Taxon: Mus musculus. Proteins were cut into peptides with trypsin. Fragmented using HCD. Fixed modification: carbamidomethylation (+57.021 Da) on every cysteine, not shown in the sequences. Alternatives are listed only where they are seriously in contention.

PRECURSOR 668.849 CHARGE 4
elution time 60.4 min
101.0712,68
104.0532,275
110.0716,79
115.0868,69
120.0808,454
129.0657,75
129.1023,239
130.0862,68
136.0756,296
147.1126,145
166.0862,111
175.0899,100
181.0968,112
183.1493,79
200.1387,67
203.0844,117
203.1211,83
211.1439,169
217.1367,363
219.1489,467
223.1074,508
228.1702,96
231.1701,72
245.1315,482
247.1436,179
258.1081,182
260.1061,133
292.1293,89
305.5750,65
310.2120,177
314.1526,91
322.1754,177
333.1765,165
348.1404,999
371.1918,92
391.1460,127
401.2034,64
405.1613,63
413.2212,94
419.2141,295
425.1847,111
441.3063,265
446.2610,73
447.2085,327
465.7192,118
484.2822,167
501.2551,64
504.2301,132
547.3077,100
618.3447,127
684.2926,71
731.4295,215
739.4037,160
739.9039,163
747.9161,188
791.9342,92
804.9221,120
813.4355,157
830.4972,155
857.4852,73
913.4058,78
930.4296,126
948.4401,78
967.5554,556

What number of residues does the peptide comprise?
Its length is 25 residues.

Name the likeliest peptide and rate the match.
VFDKEGNGTVMGAELR[Deamidated]HVLATLGEK
Probability correct: 90%

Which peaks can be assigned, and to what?
967.5554 [y9] | 219.1489 [a2] | 120.0808 [immonium F] | 104.0532 [immonium M] | 129.1023 [y1-H2O] | 731.4295 [y7] | 747.9161 [y14^2] | 258.1081 [internal-GAE] | 247.1436 [b2] | 484.2822 [y9^2] | 333.1765 [y3] | 739.9039 [y14-NH3^2 M+1] | 739.4037 [y14-NH3^2] | 813.4355 [y15^2] | 830.4972 [y8] | 147.1126 [y1] | 260.1061 [internal-MGA] | 618.3447 [y6] | 930.4296 [b9-H2O] | 804.9221 [y15-NH3^2] | 465.7192 [b9-H2O^2] | 547.3077 [y5] | 371.1918 [internal-GAEL] | 110.0716 [immonium H] | 948.4401 [b9] | 446.2610 [y4] | 130.0862 [y1-NH3] | 401.2034 [internal-TLGE]

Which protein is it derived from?
Myosin light chain 1/3, skeletal muscle isoform (Myl1, P05977), residues 132 to 156.

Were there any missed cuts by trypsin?
1 (after K4).

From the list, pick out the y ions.
y1, y3, y4, y5, y6, y7, y8, y9, y14 and y15.

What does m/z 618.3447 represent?
m/z 618.3447 is y6: the last 6 residues (ATLGEK), charge 1+.